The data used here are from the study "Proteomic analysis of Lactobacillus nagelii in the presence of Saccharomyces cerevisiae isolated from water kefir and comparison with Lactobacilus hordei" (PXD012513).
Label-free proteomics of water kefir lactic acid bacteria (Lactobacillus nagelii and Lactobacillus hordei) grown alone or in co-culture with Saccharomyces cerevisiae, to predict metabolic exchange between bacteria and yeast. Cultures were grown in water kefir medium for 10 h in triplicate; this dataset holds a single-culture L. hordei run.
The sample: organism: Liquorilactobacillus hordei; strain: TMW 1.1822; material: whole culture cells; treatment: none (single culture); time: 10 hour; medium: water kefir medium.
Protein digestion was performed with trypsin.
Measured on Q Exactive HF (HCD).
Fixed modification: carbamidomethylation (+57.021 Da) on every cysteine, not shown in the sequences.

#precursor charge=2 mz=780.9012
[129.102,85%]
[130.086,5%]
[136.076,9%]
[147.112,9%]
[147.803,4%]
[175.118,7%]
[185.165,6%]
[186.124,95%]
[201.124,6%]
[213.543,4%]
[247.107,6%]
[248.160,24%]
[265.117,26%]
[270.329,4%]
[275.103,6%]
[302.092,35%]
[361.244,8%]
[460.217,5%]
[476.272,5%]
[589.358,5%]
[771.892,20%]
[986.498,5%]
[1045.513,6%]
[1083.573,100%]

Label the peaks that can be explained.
{"129.102": "y1-H2O", "130.086": "y1-NH3", "136.076": "immonium Y", "147.112": "y1", "186.124": "int(GK)", "248.160": "y2", "265.117": "a2", "275.103": "b2-H2O", "361.244": "y3", "460.217": "b4-H2O", "476.272": "y4", "589.358": "y5", "771.892": "precursor-H2O^2+", "1083.573": "y9"}

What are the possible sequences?
- EYGKPFSYIDITK	secure

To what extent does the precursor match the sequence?
With a calculated m/z of 780.9009, the error comes to +0.4 ppm.

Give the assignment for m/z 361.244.
mz=361.244; ion=y3; description=the last 3 residues (ITK), charge 1+